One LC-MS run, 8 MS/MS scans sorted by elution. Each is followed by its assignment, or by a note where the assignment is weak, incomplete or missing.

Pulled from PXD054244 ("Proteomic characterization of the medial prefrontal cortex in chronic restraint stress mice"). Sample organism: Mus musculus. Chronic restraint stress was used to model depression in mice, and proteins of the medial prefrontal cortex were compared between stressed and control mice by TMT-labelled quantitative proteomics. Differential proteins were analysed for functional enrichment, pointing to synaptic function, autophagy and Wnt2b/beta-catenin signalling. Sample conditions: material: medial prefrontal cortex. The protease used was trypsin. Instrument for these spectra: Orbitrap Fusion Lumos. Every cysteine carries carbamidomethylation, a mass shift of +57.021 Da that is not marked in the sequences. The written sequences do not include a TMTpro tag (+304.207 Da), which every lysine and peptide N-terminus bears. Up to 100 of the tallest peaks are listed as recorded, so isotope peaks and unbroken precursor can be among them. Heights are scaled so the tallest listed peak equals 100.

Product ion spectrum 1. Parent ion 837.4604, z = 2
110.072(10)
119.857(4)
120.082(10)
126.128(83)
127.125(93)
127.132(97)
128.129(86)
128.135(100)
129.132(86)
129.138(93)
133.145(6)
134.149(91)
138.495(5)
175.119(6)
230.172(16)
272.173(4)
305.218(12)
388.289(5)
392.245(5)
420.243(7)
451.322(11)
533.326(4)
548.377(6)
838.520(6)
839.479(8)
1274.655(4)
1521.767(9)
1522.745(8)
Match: not identified

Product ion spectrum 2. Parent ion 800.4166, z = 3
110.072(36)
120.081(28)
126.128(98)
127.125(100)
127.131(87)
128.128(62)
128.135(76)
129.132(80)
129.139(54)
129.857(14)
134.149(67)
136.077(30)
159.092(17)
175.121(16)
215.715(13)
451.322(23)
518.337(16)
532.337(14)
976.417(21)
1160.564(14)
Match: none found

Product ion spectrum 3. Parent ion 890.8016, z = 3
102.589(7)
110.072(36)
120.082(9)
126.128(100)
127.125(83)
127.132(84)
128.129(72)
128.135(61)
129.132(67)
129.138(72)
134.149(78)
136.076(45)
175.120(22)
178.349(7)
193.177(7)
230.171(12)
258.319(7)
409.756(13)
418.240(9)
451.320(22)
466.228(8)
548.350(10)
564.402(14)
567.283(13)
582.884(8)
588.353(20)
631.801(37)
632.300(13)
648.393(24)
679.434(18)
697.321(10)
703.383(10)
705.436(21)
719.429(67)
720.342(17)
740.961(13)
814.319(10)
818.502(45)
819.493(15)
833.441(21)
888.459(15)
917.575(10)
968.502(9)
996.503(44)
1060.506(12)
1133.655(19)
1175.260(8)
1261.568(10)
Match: not identified

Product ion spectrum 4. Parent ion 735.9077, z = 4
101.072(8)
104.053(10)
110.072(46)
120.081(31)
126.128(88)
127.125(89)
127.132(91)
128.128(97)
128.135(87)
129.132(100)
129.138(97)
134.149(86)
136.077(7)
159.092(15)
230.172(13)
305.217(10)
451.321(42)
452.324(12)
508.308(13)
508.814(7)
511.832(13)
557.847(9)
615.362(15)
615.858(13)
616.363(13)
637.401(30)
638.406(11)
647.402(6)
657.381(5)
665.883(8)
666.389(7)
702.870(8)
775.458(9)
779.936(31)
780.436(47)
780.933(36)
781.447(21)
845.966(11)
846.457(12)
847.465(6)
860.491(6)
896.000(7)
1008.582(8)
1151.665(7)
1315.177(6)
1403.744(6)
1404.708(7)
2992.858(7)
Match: unassigned

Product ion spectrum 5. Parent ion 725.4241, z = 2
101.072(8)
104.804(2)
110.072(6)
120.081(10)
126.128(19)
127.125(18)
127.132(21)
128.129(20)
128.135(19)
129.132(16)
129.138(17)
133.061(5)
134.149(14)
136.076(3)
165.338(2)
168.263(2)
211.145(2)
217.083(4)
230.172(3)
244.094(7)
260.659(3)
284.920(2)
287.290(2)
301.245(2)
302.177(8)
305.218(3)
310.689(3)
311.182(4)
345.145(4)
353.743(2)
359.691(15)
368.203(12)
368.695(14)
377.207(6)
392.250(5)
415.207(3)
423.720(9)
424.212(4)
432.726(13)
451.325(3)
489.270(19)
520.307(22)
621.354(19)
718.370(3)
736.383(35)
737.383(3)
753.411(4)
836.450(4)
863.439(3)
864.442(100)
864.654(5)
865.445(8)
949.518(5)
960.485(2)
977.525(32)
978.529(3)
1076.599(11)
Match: no reliable match

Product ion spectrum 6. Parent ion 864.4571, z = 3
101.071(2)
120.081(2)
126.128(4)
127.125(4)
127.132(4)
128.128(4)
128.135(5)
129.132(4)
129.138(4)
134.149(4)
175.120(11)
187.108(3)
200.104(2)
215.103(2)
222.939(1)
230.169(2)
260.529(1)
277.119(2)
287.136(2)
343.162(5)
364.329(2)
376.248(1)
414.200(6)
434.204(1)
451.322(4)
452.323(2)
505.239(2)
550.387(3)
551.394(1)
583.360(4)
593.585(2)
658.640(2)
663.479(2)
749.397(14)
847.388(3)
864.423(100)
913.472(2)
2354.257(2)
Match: no reliable match

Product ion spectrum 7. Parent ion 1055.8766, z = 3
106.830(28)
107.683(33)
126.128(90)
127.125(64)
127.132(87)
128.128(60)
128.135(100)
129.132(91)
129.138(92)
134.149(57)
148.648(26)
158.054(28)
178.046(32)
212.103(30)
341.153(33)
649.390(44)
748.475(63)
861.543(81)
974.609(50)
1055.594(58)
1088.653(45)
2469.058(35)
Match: no confident match

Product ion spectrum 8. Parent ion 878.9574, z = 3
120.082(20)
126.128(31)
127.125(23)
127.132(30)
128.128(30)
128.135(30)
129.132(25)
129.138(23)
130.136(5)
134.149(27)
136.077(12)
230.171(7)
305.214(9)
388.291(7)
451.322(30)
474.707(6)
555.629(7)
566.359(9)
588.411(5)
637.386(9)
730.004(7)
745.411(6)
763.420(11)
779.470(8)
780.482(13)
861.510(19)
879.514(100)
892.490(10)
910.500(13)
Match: unidentified